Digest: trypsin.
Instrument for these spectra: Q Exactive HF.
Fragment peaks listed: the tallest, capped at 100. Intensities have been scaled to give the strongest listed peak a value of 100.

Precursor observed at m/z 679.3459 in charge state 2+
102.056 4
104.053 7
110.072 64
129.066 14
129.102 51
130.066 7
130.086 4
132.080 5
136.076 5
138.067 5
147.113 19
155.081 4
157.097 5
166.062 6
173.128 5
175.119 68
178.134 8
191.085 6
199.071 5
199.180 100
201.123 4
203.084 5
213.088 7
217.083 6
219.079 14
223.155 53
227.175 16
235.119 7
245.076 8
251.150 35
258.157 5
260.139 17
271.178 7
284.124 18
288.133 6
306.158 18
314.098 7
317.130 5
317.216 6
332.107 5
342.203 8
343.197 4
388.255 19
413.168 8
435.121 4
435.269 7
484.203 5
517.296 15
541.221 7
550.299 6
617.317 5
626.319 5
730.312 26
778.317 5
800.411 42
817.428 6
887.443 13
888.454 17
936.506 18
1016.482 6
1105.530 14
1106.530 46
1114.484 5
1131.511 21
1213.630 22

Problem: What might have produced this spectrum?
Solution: LIDESPGEEAGIK
Posterior probability: 99%

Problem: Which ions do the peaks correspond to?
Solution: 147.113 (y1+ +K), 317.216 (y3+ +GI), 388.255 (y4+ +A), 517.296 (y5+ +E), 800.411 (y8+ +PGE), 887.443 (y9+ +S), 1016.482 (y10+ +E), 1131.511 (y11+ +D), 227.175 (b2+ +LI), 342.203 (b3+ +D), 129.102 (y1-H2O+), 130.086 (y1-NH3+), 1114.484 (y11-NH3+), 199.180 (a2+), 284.124 (internal PGE), 314.098 (internal DES-H2O), 332.107 (internal DES), 413.168 (internal PGEE), 484.203 (internal PGEEA), 541.221 (internal PGEEAG), 102.056 (imm. E)

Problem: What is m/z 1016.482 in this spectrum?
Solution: That peak, m/z 1016.482, is y10+: the last 10 residues (ESPGEEAGIK), charge 1+.